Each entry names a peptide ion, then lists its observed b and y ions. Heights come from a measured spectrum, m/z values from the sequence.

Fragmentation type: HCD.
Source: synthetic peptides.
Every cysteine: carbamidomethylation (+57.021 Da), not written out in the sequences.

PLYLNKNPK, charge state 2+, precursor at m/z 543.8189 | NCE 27
<147.11, 19> [y(1)];
<211.14, 54> [b(2)];
<244.17, 23> [y(2)];
<357.22, 4> [y(6)^2+];
<358.21, 12> [y(3)];
<374.21, 23> [b(3)];
<438.75, 31> [y(7)^2+];
<487.29, 7> [b(4)];
<495.29, 25> [y(8)^2+];
<600.35, 22> [y(5)];
<601.33, 8> [b(5)];
<713.43, 38> [y(6)];
<729.43, 13> [b(6)];
<843.47, 18> [b(7)];
<876.49, 100> [y(7)];
<940.53, 3> [b(8)];
<989.58, 22> [y(8)]

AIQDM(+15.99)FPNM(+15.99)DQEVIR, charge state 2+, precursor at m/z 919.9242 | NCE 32
<175.12, 16> [y(1)];
<185.13, 11> [b(2)];
<288.20, 14> [y(2)];
<313.19, 8> [b(3)];
<387.27, 12> [y(3)];
<428.21, 14> [b(4)];
<516.31, 7> [y(4)];
<559.27, 21> [y(9)^2+];
<575.25, 10> [b(5)];
<632.80, 10> [y(10)^2+];
<644.37, 24> [y(5)];
<706.32, 2> [y(11)^2+];
<722.32, 5> [b(6)];
<759.40, 12> [y(6)];
<819.37, 5> [b(7)];
<827.86, 2> [y(13)^2+];
<906.43, 6> [y(7)];
<1020.48, 9> [y(8)];
<1117.53, 100> [y(9)];
<1264.60, 21> [y(10)];
<1411.63, 4> [y(11)];
<1526.66, 8> [y(12)]

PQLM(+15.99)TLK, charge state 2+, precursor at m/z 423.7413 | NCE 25
<147.11, 33> [y(1)];
<226.12, 59> [b(2)];
<260.20, 8> [y(2)];
<339.20, 11> [b(3)];
<361.24, 7> [y(3)];
<375.21, 3> [y(6)^2+];
<486.24, 11> [b(4)];
<508.28, 13> [y(4)];
<587.29, 16> [b(5)];
<621.36, 100> [y(5)];
<700.37, 9> [b(6)];
<749.42, 80> [y(6)]

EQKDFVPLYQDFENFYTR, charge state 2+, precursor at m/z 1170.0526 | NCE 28
<175.12, 3> [y(1)];
<258.11, 7> [b(2)];
<386.20, 2> [b(3)];
<439.23, 2> [y(3)];
<501.23, 12> [b(4)];
<586.30, 3> [y(4)];
<648.30, 15> [b(5)];
<700.34, 2> [y(5)];
<747.37, 56> [b(6)];
<796.87, 3> [y(12)^2+];
<976.45, 11> [y(7)];
<1041.50, 17> [y(16)^2+];
<1091.48, 7> [y(8)];
<1105.53, 8> [y(17)^2+];
<1120.57, 7> [b(9)];
<1219.54, 12> [y(9)];
<1363.65, 4> [b(11)];
<1382.60, 8> [y(10)];
<1592.74, 100> [y(12)];
<1691.81, 3> [y(13)]

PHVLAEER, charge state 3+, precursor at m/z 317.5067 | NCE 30
<175.12, 44> [y(1)];
<235.12, 100> [b(2)];
<304.16, 31> [y(2)];
<334.19, 28> [b(3)];
<433.20, 22> [y(3)];
<447.27, 6> [b(4)];
<504.24, 20> [y(4)];
<518.31, 2> [b(5)]

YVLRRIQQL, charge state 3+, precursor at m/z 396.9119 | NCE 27
<132.10, 33> [y(1)];
<260.16, 5> [y(2)];
<263.14, 7> [b(2)];
<344.72, 7> [b(5)^2+];
<401.26, 4> [b(6)^2+];
<407.26, 14> [y(6)^2+];
<463.80, 70> [y(7)^2+];
<465.29, 70> [b(7)^2+];
<513.33, 100> [y(8)^2+];
<529.32, 79> [b(8)^2+]

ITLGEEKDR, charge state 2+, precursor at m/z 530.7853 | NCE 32
<175.12, 17> [y(1)];
<215.14, 40> [b(2)];
<290.15, 3> [y(2)];
<338.67, 2> [y(5)^2+];
<367.18, 22> [y(6)^2+];
<418.24, 10> [y(3)];
<423.72, 70> [y(7)^2+];
<474.24, 69> [y(8)^2+];
<547.28, 19> [y(4)];
<676.33, 12> [y(5)];
<733.35, 100> [y(6)];
<846.43, 88> [y(7)];
<886.45, 3> [b(8)];
<947.48, 36> [y(8)]